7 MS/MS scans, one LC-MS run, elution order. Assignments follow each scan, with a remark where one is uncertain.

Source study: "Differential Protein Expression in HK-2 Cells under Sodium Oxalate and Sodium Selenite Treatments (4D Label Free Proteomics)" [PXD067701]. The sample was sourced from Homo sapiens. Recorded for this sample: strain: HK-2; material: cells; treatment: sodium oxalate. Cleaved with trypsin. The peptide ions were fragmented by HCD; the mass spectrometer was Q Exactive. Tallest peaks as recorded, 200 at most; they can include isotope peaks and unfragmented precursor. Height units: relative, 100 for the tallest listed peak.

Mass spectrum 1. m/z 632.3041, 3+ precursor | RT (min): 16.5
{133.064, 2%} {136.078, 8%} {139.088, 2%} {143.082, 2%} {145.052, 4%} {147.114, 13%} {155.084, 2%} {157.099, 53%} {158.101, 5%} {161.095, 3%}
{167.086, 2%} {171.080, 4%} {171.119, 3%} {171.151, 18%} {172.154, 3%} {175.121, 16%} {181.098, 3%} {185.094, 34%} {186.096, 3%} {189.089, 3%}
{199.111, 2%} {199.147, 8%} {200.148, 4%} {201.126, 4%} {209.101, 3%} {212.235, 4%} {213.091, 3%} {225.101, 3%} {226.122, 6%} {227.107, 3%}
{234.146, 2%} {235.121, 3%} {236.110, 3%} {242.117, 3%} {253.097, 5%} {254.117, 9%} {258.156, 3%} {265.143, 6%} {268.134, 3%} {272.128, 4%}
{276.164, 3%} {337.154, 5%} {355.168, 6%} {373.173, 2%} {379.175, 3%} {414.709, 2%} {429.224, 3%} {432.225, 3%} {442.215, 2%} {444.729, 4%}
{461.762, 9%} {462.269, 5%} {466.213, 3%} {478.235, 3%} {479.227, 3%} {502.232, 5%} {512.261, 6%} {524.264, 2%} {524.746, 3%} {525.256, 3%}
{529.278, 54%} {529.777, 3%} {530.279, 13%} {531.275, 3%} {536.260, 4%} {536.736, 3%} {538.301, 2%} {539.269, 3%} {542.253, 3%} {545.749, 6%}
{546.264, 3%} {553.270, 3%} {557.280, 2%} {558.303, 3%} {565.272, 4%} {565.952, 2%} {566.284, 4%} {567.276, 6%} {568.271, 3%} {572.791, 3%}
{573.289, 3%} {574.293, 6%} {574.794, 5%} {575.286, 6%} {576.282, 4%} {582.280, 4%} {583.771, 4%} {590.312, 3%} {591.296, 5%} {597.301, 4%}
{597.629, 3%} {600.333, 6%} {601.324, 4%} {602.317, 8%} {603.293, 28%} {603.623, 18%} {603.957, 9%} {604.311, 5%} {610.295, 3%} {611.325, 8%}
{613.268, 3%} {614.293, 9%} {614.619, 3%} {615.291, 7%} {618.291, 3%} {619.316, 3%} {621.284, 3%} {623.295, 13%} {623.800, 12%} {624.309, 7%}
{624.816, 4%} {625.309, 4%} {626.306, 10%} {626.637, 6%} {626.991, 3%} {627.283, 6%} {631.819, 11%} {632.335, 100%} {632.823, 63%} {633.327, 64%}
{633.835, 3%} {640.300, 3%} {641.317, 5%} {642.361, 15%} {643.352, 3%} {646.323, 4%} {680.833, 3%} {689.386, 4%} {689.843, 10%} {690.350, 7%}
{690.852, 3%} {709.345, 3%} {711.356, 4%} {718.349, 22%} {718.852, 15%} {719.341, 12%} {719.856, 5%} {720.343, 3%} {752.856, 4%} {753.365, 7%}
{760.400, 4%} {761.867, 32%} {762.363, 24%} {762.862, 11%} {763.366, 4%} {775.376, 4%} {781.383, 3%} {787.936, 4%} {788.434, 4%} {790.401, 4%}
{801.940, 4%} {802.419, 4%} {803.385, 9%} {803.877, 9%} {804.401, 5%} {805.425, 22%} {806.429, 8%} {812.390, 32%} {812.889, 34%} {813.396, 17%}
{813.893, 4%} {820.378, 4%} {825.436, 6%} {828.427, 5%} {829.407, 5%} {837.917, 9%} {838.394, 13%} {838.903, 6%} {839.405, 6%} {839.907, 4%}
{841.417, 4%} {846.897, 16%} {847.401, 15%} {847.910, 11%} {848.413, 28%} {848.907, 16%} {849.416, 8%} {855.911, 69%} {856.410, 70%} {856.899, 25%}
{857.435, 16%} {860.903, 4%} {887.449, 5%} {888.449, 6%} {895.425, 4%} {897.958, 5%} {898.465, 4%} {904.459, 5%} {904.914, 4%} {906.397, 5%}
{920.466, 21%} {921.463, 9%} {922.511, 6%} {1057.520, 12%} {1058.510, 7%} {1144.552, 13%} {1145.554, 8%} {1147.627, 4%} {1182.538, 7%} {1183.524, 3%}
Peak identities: {"856.410": "y15²⁺ M+1", "855.911": "y15²⁺", "529.278": "y4", "157.099": "a2", "812.889": "y14²⁺ M+1", "185.094": "b2", "812.390": "y14²⁺", "761.867": "y13²⁺", "603.293": "y16³⁺", "762.363": "y13²⁺ M+1", "718.349": "y12²⁺", "805.425": "y6", "920.466": "y7", "603.623": "y16³⁺ M+1", "813.396": "y14²⁺ M+2", "175.121": "y1", "846.897": "y15-H2O²⁺", "718.852": "y12²⁺ M+1", "642.361": "y5", "847.401": "y15-H2O²⁺ M+1", "1144.552": "y9", "530.279": "y4 M+1", "1057.520": "y8", "762.862": "y13²⁺ M+2", "847.910": "y15-H2O²⁺ M+2", "689.843": "y11²⁺", "803.385": "y14-H2O²⁺", "603.957": "y16³⁺ M+2", "254.117": "b3-H2O", "921.463": "y7 M+1", "803.877": "y14-NH3²⁺", "136.078": "imm(Y)", "806.429": "y6 M+1", "1145.554": "y9 M+1", "690.350": "y11²⁺ M+1", "355.168": "b4-H2O", "226.122": "internal PQ", "265.143": "y4²⁺", "158.101": "a2 M+1", "253.097": "internal HD", "272.128": "b3", "813.893": "y14²⁺ M+3", "895.425": "y16-H2O²⁺", "763.366": "y13²⁺ M+3", "752.856": "y13-H2O²⁺", "171.080": "internal ST-H2O", "709.345": "y12-H2O²⁺", "680.833": "y11-H2O²⁺", "186.096": "b2 M+1", "242.117": "internal SGP", "379.175": "internal SGPH", "161.095": "internal ST-CO", "225.101": "internal HS", "189.089": "internal ST", "536.736": "b11-H2O²⁺", "690.852": "y11²⁺ M+2", "432.225": "y3", "235.121": "internal PH", "167.086": "b2-H2O", "155.084": "internal GP", "373.173": "b4"}
Peptide: SPSTSGPHSHDYLPQER
Estimated confidence: 0.99
From protein: Helicase MOV-10 (MOV10, Q9HCE1)
Precursor neutral mass: 1893.890 Da

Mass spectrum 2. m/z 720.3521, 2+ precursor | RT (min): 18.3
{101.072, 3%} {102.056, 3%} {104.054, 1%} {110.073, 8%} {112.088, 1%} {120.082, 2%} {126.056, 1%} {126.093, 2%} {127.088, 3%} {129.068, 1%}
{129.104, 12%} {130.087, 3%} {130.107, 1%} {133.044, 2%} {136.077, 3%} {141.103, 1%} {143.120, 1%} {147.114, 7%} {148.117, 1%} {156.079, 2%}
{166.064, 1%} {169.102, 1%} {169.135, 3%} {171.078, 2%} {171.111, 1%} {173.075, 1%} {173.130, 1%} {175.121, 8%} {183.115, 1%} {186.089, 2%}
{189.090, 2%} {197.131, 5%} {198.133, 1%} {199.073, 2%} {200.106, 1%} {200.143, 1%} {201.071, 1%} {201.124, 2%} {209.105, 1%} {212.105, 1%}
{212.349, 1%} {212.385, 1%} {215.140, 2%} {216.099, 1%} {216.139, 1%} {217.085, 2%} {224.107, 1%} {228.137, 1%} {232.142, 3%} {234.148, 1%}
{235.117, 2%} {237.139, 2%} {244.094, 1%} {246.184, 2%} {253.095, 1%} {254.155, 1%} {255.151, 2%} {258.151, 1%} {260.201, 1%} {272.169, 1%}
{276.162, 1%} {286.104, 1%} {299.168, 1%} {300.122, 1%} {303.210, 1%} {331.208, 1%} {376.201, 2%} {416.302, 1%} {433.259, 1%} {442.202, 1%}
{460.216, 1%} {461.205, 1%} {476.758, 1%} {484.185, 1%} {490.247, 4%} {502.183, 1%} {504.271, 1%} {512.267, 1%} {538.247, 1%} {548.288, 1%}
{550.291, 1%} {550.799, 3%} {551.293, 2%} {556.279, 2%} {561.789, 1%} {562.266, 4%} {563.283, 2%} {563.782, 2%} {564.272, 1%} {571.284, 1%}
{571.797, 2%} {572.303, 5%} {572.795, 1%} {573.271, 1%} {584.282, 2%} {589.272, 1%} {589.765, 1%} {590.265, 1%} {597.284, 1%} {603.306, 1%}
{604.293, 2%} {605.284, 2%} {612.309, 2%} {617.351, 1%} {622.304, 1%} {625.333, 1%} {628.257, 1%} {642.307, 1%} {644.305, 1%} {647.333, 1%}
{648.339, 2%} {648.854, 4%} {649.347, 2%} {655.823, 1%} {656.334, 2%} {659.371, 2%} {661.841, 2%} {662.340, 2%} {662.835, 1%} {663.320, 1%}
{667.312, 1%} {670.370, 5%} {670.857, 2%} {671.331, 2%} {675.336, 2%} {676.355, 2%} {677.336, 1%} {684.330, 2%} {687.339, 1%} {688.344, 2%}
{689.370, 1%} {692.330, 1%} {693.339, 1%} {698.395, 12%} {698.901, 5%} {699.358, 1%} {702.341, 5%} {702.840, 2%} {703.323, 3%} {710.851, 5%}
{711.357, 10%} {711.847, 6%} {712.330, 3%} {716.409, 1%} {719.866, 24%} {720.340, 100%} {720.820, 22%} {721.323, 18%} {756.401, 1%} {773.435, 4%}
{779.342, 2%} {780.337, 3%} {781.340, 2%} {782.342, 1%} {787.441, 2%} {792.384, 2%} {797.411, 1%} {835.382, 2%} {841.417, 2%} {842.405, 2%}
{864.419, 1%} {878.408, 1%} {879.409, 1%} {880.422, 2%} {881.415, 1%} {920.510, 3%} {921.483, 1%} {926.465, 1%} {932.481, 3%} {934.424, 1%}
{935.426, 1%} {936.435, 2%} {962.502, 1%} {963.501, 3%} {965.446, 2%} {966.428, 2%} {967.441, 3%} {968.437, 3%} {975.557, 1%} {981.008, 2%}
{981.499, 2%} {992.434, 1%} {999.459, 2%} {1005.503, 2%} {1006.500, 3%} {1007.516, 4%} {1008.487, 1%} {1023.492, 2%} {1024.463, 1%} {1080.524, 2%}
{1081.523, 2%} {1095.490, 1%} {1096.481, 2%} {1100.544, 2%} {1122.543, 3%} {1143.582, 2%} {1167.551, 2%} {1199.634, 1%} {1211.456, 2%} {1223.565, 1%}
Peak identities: {"175.121": "y1", "711.847": "prec-NH3²⁺", "773.435": "y6", "1007.516": "y8", "920.510": "y7", "1122.543": "y9", "102.056": "a1", "612.309": "y10²⁺", "217.085": "b2", "189.090": "a2", "120.082": "imm(F)", "199.073": "b2-H2O", "659.371": "y5", "504.271": "y8²⁺", "655.823": "y11²⁺", "502.183": "b5-H2O", "561.789": "y9²⁺", "300.122": "b3-H2O", "416.302": "y3", "756.401": "y6-NH3", "603.306": "y10-H2O²⁺", "112.088": "imm(R-NH3)"}
Peptide: ESTDSFNNELKR
Estimated confidence: 0.80
Precursor neutral mass: 1438.690 Da

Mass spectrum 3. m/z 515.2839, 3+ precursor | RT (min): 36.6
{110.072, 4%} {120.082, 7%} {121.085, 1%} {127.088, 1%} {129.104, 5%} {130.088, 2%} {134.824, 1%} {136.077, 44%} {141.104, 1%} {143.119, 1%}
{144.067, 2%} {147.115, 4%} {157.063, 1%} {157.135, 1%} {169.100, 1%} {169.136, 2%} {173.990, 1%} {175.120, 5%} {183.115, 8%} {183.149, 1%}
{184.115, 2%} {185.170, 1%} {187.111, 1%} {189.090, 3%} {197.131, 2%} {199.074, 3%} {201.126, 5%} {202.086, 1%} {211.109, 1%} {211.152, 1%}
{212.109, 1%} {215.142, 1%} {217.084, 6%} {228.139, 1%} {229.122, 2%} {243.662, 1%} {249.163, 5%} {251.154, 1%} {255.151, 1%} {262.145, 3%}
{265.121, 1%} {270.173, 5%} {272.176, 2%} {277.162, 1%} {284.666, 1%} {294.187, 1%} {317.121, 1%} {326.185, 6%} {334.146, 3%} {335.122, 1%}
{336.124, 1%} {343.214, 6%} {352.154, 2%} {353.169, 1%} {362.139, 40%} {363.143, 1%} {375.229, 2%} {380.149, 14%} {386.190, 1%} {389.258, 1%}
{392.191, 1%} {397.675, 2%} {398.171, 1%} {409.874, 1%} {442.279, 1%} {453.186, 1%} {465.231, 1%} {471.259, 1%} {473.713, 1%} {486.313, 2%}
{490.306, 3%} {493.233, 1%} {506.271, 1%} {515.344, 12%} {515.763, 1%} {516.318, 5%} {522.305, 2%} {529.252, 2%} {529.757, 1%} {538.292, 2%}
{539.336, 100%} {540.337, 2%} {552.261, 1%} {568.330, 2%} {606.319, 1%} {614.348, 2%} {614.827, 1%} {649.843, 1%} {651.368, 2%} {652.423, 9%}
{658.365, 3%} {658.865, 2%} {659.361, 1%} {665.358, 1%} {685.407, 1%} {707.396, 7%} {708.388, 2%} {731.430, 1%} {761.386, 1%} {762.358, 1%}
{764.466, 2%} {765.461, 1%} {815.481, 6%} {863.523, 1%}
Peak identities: {"136.077": "imm(Y)", "326.185": "y5²⁺", "129.104": "y1-H2O", "201.126": "a2", "147.115": "y1", "110.072": "imm(H)", "262.145": "y2", "658.365": "y11²⁺", "538.292": "y4", "130.088": "y1-NH3", "651.368": "y5", "375.229": "y3", "658.865": "y11²⁺ M+1", "764.466": "y6", "229.122": "b2", "863.523": "y7", "211.109": "b2-H2O", "649.843": "y11-NH3²⁺", "762.358": "b7-H2O"}
Peptide: EVSNNHVLIYLDK
Estimated confidence: 0.98
From protein: Alpha-2-macroglobulin (A2M, Q7SIH1)
Precursor neutral mass: 1542.830 Da

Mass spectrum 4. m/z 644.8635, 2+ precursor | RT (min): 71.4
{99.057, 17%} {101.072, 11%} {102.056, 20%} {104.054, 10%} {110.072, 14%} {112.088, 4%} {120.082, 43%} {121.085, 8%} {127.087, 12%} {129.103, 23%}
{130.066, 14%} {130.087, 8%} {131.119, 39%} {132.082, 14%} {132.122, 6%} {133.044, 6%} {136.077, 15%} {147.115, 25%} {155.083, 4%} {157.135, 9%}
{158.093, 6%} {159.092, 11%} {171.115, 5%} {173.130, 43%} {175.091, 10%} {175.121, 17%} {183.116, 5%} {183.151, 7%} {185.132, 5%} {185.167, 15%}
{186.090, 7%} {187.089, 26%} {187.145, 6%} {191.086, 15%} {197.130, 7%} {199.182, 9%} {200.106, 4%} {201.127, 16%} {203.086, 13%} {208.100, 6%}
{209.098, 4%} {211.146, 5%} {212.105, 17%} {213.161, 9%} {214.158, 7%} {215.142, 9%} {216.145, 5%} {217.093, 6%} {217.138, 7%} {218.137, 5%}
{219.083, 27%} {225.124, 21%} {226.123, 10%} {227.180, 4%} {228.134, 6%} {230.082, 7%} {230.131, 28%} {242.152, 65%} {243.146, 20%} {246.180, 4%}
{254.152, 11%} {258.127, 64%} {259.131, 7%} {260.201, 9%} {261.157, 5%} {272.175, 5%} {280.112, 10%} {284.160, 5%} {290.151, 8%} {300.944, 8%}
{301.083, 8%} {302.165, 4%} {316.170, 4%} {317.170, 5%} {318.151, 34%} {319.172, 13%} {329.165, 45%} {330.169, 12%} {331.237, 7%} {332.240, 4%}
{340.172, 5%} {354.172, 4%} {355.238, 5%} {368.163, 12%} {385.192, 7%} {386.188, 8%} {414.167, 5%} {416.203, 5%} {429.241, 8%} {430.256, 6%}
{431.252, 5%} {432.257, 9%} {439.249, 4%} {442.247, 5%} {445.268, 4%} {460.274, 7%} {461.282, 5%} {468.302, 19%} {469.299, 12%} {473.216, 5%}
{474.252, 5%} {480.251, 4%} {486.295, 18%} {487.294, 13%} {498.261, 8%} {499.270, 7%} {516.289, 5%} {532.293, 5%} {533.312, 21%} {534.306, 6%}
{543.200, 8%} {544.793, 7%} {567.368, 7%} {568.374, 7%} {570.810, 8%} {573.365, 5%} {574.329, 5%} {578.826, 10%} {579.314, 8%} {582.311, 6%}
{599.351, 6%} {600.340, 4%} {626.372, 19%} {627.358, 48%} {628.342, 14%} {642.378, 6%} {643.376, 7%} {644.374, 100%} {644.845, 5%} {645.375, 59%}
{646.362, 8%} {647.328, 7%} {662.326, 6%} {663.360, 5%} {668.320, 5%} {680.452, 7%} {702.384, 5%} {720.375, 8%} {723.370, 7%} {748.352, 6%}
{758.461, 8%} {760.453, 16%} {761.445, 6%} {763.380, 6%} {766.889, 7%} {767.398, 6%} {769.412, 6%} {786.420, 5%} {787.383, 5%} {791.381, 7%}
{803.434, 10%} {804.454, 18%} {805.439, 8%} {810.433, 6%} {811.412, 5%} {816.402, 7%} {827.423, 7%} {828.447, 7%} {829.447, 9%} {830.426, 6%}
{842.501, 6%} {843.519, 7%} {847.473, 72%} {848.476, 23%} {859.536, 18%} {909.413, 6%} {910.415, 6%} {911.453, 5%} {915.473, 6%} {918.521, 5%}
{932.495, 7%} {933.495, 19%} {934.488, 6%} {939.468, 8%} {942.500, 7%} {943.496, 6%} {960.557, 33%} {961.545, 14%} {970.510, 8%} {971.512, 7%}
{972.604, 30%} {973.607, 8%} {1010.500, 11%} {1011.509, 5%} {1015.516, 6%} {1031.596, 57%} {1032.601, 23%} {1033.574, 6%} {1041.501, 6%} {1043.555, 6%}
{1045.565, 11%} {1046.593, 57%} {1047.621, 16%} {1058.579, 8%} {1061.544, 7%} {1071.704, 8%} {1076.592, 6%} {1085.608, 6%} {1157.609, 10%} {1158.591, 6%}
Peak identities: {"847.473": "y8", "258.127": "b2", "1031.596": "y10", "329.165": "b3", "960.557": "y9", "230.131": "a2", "848.476": "y8 M+1", "1032.601": "y10 M+1", "533.312": "y5", "175.121": "y1", "319.172": "y3", "330.169": "b3 M+1", "159.092": "imm(W)", "432.257": "y4", "259.131": "b2 M+1", "158.093": "y1-NH3", "442.247": "b4", "600.340": "y11-H2O²⁺", "112.088": "imm(R-NH3)"}
Peptide: AWAISNLTISGR
Estimated confidence: 0.99
Precursor neutral mass: 1287.712 Da

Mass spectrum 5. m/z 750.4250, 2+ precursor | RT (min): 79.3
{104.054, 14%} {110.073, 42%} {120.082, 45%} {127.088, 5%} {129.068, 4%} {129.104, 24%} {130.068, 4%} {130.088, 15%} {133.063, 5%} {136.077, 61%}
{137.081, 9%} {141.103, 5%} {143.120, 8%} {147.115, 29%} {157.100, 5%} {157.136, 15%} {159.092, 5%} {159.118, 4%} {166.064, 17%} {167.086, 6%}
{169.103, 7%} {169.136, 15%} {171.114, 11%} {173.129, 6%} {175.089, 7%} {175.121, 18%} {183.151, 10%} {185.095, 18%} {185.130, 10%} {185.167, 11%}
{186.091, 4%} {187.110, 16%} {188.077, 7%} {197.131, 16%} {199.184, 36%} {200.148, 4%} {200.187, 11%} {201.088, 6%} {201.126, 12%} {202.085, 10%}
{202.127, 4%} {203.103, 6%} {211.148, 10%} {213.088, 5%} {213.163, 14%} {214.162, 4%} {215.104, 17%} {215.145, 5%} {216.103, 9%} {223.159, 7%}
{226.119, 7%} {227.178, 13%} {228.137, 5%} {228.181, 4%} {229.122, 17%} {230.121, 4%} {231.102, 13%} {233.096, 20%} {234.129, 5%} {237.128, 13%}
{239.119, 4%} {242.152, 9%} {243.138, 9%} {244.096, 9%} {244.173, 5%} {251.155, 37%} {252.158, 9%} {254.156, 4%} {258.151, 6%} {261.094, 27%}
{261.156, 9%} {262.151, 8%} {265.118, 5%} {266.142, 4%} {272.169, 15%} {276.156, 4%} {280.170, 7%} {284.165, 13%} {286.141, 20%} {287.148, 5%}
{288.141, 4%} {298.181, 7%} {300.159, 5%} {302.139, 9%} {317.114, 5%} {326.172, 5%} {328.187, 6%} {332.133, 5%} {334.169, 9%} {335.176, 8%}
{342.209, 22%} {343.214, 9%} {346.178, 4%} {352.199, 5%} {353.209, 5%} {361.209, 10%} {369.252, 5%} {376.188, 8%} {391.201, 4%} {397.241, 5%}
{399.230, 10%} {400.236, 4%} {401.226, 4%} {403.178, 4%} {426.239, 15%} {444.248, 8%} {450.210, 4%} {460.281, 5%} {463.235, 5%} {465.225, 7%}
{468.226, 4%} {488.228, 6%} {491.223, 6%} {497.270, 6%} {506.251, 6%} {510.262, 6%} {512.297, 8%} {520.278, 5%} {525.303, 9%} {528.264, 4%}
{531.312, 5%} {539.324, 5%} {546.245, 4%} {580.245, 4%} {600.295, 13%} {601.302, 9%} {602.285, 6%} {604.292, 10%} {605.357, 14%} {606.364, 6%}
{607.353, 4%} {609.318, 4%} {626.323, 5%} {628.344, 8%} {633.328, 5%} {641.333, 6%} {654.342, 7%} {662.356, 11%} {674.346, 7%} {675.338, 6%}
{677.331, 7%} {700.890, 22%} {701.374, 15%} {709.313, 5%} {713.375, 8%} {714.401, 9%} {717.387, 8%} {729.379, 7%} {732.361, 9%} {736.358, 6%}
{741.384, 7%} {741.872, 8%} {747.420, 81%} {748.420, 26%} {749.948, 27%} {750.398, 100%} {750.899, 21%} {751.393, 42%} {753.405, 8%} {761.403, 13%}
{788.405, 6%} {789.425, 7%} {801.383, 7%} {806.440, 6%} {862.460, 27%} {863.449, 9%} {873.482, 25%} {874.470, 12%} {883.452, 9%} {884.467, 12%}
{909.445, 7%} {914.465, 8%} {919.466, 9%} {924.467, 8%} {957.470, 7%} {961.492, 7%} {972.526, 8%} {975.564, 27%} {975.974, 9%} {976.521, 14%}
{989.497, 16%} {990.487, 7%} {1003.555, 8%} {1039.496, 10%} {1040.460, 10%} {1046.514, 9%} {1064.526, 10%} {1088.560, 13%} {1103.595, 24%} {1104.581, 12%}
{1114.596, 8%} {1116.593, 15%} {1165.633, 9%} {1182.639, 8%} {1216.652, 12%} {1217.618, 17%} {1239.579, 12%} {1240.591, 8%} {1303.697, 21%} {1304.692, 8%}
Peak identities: {"747.420": "y6", "136.077": "imm(Y)", "862.460": "y7", "748.420": "y6 M+1", "1103.595": "y9", "700.890": "y12²⁺", "1303.697": "y11", "175.121": "y1", "197.131": "b2", "169.136": "a2", "284.165": "b3", "1216.652": "y10", "137.081": "imm(Y) M+1", "525.303": "b5", "1304.692": "y11 M+1", "753.405": "b7", "397.241": "b4", "369.252": "a4"}
Peptide: VPSLQLDPAQIYR
Estimated confidence: 0.99
Precursor neutral mass: 1498.835 Da

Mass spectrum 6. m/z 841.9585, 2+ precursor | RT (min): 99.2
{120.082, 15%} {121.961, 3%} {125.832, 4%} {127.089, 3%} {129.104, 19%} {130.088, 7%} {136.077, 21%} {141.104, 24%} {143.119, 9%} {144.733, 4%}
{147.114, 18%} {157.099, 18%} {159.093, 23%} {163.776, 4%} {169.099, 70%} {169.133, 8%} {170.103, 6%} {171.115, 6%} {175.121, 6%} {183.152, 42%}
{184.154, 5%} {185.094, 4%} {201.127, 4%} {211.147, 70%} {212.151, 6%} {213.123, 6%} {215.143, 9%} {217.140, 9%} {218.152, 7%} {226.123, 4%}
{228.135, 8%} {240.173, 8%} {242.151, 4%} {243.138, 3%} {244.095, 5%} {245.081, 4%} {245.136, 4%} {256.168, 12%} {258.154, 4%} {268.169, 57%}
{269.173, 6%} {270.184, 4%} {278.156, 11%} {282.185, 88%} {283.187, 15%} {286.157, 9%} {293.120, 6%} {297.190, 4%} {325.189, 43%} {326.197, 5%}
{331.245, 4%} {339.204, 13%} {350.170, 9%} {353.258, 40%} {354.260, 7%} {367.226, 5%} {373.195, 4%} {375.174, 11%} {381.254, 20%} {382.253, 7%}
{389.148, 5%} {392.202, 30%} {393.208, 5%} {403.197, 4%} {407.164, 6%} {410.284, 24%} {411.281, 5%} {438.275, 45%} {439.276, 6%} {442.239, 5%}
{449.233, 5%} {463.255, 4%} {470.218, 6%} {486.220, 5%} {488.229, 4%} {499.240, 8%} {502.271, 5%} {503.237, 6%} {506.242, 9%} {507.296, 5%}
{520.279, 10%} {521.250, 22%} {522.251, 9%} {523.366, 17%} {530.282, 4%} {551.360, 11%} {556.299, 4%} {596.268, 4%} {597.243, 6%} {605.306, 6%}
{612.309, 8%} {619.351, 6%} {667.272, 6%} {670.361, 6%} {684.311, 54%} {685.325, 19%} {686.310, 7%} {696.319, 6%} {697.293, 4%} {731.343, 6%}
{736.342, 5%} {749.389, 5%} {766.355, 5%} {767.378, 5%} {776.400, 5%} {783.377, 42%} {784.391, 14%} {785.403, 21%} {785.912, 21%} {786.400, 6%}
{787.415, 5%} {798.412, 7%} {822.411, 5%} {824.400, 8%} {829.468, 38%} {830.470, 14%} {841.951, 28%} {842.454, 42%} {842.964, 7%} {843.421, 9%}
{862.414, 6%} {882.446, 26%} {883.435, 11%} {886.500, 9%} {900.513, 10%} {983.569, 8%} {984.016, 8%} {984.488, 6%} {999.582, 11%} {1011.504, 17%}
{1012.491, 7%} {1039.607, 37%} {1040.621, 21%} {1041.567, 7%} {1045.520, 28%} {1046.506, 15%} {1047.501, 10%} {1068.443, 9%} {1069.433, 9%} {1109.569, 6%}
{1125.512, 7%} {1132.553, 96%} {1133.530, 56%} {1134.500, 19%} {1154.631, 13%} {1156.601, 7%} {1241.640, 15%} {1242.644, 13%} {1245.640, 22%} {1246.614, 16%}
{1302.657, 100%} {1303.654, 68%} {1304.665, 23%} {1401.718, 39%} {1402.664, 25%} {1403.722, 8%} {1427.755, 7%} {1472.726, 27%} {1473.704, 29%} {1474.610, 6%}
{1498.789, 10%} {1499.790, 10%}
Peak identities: {"1302.657": "y11", "1132.553": "y9", "282.185": "b3", "211.147": "b2", "169.099": "internal PA", "1303.654": "y11 M+1", "268.169": "internal PAV", "684.311": "y5", "438.275": "b5", "325.189": "internal PAVG", "783.377": "y6", "183.152": "a2", "842.454": "prec²⁺ M+1", "353.258": "a4", "1401.718": "y12", "392.202": "y3", "1045.520": "y8", "841.951": "prec²⁺", "1472.726": "y13", "882.446": "y7", "141.104": "internal PA-CO", "410.284": "a5", "1304.665": "y11 M+2", "1245.640": "y10", "521.250": "y4", "136.077": "imm(Y)", "785.912": "y14²⁺ M+1", "785.403": "y14²⁺", "381.254": "b4", "129.104": "y1-H2O", "157.099": "internal VG", "147.114": "y1", "523.366": "a6", "283.187": "b3 M+1", "551.360": "b6", "278.156": "y2", "999.582": "b10", "375.174": "y3-NH3", "900.513": "b9", "143.119": "internal AV-CO", "522.251": "y4 M+1", "228.135": "internal AVG", "354.260": "a4 M+1", "842.964": "prec²⁺ M+2", "130.088": "y1-NH3", "269.173": "internal PAV M+1", "667.272": "y5-NH3", "503.237": "y4-H2O", "439.276": "b5 M+1", "171.115": "internal AV", "212.151": "b2 M+1", "170.103": "internal PA M+1", "244.095": "internal EN", "776.400": "y14-H2O²⁺", "184.154": "a2 M+1", "766.355": "y6-NH3", "393.208": "y3 M+1", "270.184": "internal VGI", "201.127": "internal IS"}
Peptide: LPAVGISYVVYENMK
Estimated confidence: 0.99
From protein: Mitochondrial adenyl nucleotide antiporter SLC25A24 (SLC25A24, Q6NUK1)
Precursor neutral mass: 1681.902 Da

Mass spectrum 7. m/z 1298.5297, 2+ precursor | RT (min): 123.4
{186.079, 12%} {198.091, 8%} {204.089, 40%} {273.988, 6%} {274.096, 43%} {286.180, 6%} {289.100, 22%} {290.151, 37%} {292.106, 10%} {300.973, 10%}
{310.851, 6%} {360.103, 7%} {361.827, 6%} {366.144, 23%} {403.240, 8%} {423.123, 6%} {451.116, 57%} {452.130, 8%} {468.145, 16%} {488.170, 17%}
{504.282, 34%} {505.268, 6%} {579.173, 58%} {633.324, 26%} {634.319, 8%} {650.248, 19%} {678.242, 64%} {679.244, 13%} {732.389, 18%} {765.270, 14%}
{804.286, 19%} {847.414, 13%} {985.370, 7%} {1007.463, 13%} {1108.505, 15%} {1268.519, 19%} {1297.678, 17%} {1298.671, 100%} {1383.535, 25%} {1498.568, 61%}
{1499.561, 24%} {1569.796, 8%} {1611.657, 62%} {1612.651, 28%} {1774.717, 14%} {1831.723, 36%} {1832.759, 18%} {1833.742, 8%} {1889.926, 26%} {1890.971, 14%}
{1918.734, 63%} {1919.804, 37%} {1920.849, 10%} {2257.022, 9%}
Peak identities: {"678.242": "b5", "1611.657": "y13", "1498.568": "y12", "579.173": "b4", "451.116": "b3", "290.151": "y2", "1831.723": "y15", "504.282": "y4", "1612.651": "y13 M+1", "633.324": "y5", "1383.535": "y11", "1499.561": "y12 M+1", "1268.519": "y10", "650.248": "a5", "804.286": "b7-H2O", "732.389": "y6", "1108.505": "y9", "765.270": "b6", "1774.717": "y14", "679.244": "b5 M+1", "847.414": "y7", "1007.463": "y8", "985.370": "b8", "423.123": "a3"}
Peptide: C[+39.9949]FC[+57.0215]QVSGYLDDC[+57.0215]TC[+57.0215]DVETIDR
Estimated confidence: 0.75
Precursor neutral mass: 2595.045 Da